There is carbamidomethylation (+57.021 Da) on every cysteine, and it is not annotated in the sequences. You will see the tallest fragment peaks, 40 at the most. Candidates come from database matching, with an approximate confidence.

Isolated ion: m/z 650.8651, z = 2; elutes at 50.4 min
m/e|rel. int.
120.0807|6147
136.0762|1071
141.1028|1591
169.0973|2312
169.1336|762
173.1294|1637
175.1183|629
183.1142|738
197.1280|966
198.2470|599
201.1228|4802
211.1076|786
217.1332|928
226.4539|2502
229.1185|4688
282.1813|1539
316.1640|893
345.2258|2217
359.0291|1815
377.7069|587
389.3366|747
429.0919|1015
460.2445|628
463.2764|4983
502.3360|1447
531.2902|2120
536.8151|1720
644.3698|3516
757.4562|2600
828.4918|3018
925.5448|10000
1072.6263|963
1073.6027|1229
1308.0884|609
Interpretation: EVFPALLADGLR 0.99
Mods: none; Theoretical neutral mass: 1299.7187 Da; Bonds covered: 9 of 11; Measured neutral mass: 1299.716 Da
Assignments:
| m/z | ion |
|---|---|
| 925.5448 | y(9) |
| 120.0807 | immonium F |
| 463.2764 | y(9)++ |
| 201.1228 | a(2) |
| 229.1185 | b(2) |
| 644.3698 | y(6) |
| 828.4918 | y(8) |
| 757.4562 | y(7) |
| 169.0973 | internal PA |
| 345.2258 | y(3) |
| 531.2902 | y(5) |
| 536.8151 | y(10)++ |
| 141.1028 | internal PA-CO |
| 282.1813 | internal PAL |
| 1072.6263 | y(10) |
| 316.1640 | internal FPA |
| 211.1076 | b(2)-H2O |
| 175.1183 | y(1) |
| 460.2445 | y(4) |

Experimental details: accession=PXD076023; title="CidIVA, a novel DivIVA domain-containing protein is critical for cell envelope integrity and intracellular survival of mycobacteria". Experimental condition: organism: Mycobacterium smegmatis; material: cell lysate immunoprecipitate; treatment: anti-FLAG pull-down; time: 12 h growth. Protein cleavage by trypsin. For these measurements the instrument was orbitrap and fragmentation was done by HCD.